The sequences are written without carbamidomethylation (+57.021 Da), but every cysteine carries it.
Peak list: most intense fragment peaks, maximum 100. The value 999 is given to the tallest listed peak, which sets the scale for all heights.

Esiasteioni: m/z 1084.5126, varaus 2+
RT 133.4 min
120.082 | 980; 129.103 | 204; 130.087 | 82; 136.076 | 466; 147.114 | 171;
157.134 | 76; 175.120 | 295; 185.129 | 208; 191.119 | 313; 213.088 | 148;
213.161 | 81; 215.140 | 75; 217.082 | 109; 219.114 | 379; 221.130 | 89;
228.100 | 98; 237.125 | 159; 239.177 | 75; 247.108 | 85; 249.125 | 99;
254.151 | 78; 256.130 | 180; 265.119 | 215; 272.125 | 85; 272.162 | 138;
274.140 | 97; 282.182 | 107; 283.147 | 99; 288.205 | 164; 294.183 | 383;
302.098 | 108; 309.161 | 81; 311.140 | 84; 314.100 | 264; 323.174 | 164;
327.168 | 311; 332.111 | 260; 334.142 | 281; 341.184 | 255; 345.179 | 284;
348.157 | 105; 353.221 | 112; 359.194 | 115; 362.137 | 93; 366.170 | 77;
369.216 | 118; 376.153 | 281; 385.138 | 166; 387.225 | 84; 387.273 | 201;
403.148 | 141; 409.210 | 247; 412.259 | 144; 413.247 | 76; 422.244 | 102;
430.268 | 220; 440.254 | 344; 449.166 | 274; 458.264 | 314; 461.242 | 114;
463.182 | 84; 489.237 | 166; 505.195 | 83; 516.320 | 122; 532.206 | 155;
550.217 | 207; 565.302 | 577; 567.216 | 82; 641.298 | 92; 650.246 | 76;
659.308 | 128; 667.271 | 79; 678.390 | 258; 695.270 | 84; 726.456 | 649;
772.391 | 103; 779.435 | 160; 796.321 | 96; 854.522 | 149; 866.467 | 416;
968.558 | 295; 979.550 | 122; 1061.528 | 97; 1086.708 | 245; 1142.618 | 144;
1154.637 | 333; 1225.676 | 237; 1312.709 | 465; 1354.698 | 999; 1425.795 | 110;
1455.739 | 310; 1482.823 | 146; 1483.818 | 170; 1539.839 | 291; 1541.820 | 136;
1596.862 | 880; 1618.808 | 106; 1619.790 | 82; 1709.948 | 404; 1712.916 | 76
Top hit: FADDTYTPDYISTIGVDFK
Estimated confidence: 0.99
Formula: C100H142N20O34; Theoretical neutral mass: 2166.9997 Da; Matched intensity: 43%; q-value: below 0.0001; Neutral mass: 2167.011 Da; Residues whose order the peaks leave open: F1-A2, P8-D9, G15-V16
Ions assigned:
147.11,y1
294.18,y2
409.21,y3
565.30,y5
678.39,y6
779.44,y7
866.47,y8
979.55,y9
1142.62,y10
1354.70,y12
1455.74,y13
1618.81,y14
219.11,b2
334.14,b3
449.17,b4
550.22,b5
129.10,y1-H2O
130.09,y1-NH3
532.21,b5-H2O
695.27,b6-H2O
796.32,b7-H2O
191.12,a2
272.13,GVD internal
302.10,ADD internal
314.10,DDT-H2O internal
332.11,DDT internal
348.16,TYT-H2O internal
366.17,TYT internal
376.15,PDY internal
403.15,ADDT internal
489.24,PDYI internal
120.08,immonium F
136.08,immonium Y
Likely co-fragmented peptide: IASSVIGGGLSAWNQPIEVIR, 2+, precursor 1084.10. Ions: y1 175.12, b2 185.13, b3 272.16, y2 288.21, b4 359.19, y3 387.27, b5 458.26, y4 516.32, y6 726.46, y8 968.56, y9 1154.64, y10 1225.68, y11 1312.71, y12 1425.80, y13 1482.82, y14 1539.84, y15 1596.86, y16 1709.95

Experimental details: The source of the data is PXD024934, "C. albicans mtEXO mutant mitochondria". The specimen is from Candida albicans. The protein sample was treated with trypsin for digestion. The instrument was LTQ Orbitrap Elite, and the fragmentation method was HCD.